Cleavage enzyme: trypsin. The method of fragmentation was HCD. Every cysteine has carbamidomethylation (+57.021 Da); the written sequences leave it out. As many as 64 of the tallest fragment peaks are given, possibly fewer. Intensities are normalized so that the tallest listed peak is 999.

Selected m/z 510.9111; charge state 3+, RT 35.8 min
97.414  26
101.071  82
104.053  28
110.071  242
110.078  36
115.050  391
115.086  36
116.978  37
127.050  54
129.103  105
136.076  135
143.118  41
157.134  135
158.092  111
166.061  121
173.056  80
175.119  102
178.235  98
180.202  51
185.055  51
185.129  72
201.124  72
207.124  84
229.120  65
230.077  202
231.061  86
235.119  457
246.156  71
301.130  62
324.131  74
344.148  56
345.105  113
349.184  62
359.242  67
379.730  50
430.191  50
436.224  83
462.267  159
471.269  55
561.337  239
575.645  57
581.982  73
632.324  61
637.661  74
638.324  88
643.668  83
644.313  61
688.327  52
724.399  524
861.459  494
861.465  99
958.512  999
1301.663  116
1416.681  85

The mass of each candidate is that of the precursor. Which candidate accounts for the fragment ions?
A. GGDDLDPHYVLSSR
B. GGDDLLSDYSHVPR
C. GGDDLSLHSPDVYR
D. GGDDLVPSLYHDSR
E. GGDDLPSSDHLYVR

A, that is, GGDDLDPHYVLSSR.

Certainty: firm, 99%
Annotation: y8 (958.512); y6 (724.399); y7 (861.459); internal PH (235.119); b2 (115.050); imm H (110.071); y5 (561.337); b3 (230.077); y4 (462.267); imm Y (136.076); b4 (345.105); y1-NH3 (158.092); y1 (175.119); internal DD (231.061); y12 (1416.681); internal PH-CO (207.124); internal GD (173.056); internal LS (201.124); internal DL (229.120); y3 (349.184); internal HY (301.130); internal DDL (344.148)